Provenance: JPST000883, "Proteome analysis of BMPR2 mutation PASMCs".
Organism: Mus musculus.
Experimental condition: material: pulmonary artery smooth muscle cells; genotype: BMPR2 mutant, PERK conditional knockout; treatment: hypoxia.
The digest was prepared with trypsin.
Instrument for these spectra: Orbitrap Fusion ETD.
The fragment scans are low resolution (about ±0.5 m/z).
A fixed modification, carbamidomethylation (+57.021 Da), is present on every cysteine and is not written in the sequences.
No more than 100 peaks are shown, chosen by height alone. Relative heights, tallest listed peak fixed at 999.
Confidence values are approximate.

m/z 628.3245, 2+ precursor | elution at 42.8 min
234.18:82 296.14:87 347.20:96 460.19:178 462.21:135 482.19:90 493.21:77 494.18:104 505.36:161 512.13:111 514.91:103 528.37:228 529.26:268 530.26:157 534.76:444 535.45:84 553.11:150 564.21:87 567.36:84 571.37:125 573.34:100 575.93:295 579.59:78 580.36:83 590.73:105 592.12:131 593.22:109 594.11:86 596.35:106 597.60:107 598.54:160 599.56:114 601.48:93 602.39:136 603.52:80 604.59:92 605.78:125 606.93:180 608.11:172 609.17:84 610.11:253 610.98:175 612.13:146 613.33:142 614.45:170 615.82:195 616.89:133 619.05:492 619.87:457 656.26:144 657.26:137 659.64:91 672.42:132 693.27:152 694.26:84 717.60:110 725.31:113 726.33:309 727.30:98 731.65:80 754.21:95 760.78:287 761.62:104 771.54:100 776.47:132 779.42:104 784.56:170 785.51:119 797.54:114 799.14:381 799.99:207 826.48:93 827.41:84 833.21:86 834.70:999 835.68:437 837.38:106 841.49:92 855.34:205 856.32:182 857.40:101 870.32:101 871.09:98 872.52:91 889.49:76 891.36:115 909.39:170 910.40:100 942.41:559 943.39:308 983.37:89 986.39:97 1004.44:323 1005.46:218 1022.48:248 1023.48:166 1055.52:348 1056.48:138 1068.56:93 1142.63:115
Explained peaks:
942.41  y8
619.05  precursor-H2O^2+
1055.52  y9
1004.44  b9-H2O
726.33  y6
943.39  y8 iso1
1022.48  b9
528.37  y9^2+
1005.46  b9-H2O iso1
855.34  y7
909.39  b8
1023.48  b9 iso1
1056.48  y9 iso1
462.21  y4
891.36  b8-H2O
1142.63  y10
837.38  y7-H2O
910.40  b8 iso1
727.30  y6 iso1
347.20  y3
296.14  b3-H2O
234.18  y2
Leading candidate: LSISETYDLKS
Confidence: secure
Elemental formula: C55H90N12O21 | Calculated mass: 1254.6343 Da | Error: +0.1 ppm | Matched intensity: 28% | Bond coverage: 8 of 10 | Protein match: Alpha-1-antiproteinase (SERPINA1, P34955) | Protein positions: 313-323 | Species: Bos taurus | Measured neutral mass: 1254.634 Da | Stretches of unproven order: T6-Y7, K10-S11